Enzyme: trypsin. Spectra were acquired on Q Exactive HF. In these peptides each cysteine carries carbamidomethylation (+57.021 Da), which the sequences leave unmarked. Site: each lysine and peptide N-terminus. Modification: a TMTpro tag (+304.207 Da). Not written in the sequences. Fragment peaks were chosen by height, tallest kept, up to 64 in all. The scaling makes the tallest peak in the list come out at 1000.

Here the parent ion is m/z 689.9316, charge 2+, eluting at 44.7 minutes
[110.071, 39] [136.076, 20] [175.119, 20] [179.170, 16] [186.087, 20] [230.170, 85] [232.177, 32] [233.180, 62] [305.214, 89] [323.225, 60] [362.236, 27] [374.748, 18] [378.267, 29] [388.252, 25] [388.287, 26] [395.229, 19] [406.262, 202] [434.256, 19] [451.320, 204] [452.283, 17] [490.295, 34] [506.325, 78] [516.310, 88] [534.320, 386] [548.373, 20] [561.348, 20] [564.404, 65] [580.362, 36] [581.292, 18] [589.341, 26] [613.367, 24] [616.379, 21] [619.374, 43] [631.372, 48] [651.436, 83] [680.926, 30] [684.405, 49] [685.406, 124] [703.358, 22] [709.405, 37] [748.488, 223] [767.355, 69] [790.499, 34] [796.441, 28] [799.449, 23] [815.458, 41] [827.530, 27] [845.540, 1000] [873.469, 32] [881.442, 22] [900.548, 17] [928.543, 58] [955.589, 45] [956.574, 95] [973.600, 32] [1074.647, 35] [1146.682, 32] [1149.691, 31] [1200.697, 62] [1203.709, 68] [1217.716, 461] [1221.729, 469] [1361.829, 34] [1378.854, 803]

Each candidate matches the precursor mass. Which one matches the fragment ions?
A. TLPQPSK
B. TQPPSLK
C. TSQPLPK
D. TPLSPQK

Answer B: TQPPSLK. Match counts for b and y ions: 4 for A, 12 for B, 5 for C and 4 for D.

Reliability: 0.99
Assignments: 451.32 [y1 +K]; 564.40 [y2 +L]; 651.44 [y3 +S]; 748.49 [y4 +P]; 374.75 [y4^2]; 845.54 [y5 +P]; 973.60 [y6 +Q]; 406.26 [b1 +T]; 534.32 [b2 +Q]; 631.37 [b3 +P]; 815.46 [b5 +PS]; 928.54 [b6 +L]; 827.53 [y5-H2O]; 955.59 [y6-H2O]; 956.57 [y6-NH3]; 516.31 [b2-H2O]; 613.37 [b3-H2O]; 378.27 [a1]; 506.33 [a2]; 900.55 [a6]; 680.93 [precursor-H2O^2]; 1378.85 [precursor]; 395.23 [int. PPSL]; 305.21 [cleaved tag]